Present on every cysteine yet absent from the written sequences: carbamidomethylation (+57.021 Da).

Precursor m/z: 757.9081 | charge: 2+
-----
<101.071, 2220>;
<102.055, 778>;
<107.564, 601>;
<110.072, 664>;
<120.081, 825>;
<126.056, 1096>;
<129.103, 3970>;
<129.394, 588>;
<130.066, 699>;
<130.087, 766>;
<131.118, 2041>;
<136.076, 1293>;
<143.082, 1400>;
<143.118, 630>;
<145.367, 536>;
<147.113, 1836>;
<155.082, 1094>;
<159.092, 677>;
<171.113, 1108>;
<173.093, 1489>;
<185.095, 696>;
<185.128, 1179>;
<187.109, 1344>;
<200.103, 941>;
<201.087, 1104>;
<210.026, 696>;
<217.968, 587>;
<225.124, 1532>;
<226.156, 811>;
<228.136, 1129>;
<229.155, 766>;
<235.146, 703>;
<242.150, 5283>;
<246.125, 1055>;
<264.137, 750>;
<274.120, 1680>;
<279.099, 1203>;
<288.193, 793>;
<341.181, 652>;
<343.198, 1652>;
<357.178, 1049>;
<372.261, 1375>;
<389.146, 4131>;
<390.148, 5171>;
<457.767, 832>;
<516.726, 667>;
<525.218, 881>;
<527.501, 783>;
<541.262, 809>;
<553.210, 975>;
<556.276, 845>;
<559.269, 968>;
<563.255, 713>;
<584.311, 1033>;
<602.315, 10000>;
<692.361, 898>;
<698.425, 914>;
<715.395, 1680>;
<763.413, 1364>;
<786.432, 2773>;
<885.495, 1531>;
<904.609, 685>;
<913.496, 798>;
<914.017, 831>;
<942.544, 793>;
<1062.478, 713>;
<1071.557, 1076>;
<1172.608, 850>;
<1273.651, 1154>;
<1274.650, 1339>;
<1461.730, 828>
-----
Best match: LQTTDAVAIPTQEK
Match confidence: high, 99%
Monoisotopic mass: 1513.7988 Da
Precursor mass error: +1.9 ppm
Explained intensity: 45%
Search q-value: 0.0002
Organism: Marchantia polymorpha
Peak labels:
602.315  y(5)
242.150  b(2)
129.103  y(1)-H2O
786.432  y(7)
101.071  immonium Q
147.113  y(1)
715.395  y(6)
343.198  b(3)
225.124  b(2)-NH3
885.495  y(8)
1274.650  y(12) M+1
1273.651  y(12)
1071.557  y(10)
357.178  internal-DAVA
584.311  y(5)-H2O
559.269  b(5)
692.361  y(13)-H2O++
1172.608  y(11)
541.262  b(5)-H2O
913.496  b(9)
102.055  immonium E
130.087  y(1)-NH3

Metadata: This one is from Marchantia polymorpha. Cleaved with trypsin. Fragmentation: HCD; instrument: Q Exactive.